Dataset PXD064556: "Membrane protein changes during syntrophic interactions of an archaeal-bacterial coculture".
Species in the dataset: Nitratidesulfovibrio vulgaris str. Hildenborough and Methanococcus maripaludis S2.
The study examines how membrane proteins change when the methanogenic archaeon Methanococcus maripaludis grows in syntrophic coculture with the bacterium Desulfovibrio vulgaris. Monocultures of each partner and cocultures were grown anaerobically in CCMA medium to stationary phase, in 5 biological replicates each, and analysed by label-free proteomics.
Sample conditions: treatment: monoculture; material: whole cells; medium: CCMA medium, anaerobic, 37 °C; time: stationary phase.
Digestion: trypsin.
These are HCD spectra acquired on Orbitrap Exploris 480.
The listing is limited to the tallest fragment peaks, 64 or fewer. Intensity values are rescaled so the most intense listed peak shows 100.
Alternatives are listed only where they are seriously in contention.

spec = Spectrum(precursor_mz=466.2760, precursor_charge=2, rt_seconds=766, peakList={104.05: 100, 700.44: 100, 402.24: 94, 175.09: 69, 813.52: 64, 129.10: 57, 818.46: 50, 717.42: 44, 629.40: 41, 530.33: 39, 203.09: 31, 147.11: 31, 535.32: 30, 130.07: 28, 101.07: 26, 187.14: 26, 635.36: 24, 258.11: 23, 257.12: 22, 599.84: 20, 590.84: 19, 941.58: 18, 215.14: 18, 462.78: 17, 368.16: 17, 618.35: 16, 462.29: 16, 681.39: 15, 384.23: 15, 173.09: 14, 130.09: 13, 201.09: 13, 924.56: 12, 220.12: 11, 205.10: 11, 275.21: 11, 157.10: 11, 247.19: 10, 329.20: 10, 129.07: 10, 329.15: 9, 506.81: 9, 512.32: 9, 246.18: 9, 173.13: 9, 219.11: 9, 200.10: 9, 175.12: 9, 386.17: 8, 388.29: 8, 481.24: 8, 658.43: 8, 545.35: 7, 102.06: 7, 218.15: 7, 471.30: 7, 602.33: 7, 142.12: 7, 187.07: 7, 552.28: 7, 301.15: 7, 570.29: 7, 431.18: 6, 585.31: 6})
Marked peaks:
129.10,y1-H2O
130.09,y1-NH3
147.11,y1
187.14,a2
215.14,b2
275.21,y2
388.29,y3
618.35,y5
717.42,y6
818.46,y7
Assignment: ITVDDIKK
Reliability: 99%
Modifications: none | Elemental formula: C41H74N10O14 | Species: Methanococcus maripaludis | Neutral mass: 930.537 Da | Residues whose order the peaks leave open: none